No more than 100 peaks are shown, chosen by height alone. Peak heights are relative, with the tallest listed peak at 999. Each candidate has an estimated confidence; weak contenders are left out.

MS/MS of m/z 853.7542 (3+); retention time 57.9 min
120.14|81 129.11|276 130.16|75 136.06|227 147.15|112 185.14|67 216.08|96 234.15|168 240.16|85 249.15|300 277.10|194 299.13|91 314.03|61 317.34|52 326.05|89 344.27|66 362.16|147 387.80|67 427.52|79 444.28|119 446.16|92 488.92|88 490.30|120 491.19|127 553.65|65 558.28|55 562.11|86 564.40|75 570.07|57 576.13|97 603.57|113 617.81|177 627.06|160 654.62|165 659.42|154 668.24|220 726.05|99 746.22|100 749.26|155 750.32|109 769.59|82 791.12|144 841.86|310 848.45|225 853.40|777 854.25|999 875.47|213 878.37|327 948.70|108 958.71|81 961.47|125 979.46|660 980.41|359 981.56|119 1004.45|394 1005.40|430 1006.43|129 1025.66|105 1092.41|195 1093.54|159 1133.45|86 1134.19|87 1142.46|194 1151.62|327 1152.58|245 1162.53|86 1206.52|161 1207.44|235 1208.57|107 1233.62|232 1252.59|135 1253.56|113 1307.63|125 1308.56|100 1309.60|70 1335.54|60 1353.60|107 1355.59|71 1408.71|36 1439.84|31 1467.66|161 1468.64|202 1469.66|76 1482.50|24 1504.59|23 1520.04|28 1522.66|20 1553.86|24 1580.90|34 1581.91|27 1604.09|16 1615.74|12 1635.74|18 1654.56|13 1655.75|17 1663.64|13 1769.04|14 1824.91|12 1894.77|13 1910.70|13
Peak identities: 147.15 = y1 +K, 234.15 = y2 +S, 362.16 = y3 +K, 491.19 = y4 +E, 749.26 = y6 +EE, 878.37 = y7 +E, 979.46 = y8 +T, 490.30 = y8++, 1092.41 = y9 +L, 1206.52 = y10 +N, 1307.63 = y11 +T, 654.62 = y11++, 1408.71 = y12 +T, 1142.46 = y19++, 277.10 = b2 +LY, 875.47 = b7, 1004.45 = b8 +E, 1151.62 = b9 +F, 1252.59 = b10 +T, 627.06 = b10++, 1353.60 = b11 +T, 1467.66 = b12 +N, 1580.90 = b13 +L, 791.12 = b13++, 841.86 = b14++ +T, 1207.44 = b20++, 129.11 = y1-H2O, 216.08 = y2-H2O, 344.27 = y3-H2O, 769.59 = y13-H2O++, 668.24 = b11-H2O++, 249.15 = a2, 617.81 = b10-H2O++ or y16-H2O+++, 961.47 = y8-H2O or b16-H2O++, 120.14 = imm F, 136.06 = imm Y, 980.41 = y8 iso1, 1093.54 = y9 iso1, 1152.58 = b9 iso1, 1253.56 = b10 iso1, 1308.56 = y11 iso1, 1581.91 = b13 iso1
Proposed sequence: LYEERIAEFTTNLTEEEEKSK (confidence 99%)
Molecular formula: C111H175N27O42; Theoretical neutral mass: 2558.2388 Da; Backbone bonds with an ion: 14 of 20; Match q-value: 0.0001

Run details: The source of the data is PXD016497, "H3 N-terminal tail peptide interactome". Source species: Xenopus laevis. Sample conditions: material: egg extract; extract: biotinylated H3.3 N-terminal tail peptide pull-down, streptavidin beads. The proteins had been digested by trypsin. Mass spectrometer: Orbitrap Fusion. Fragmentation method: HCD. The fragment scans are low resolution (about ±0.5 m/z).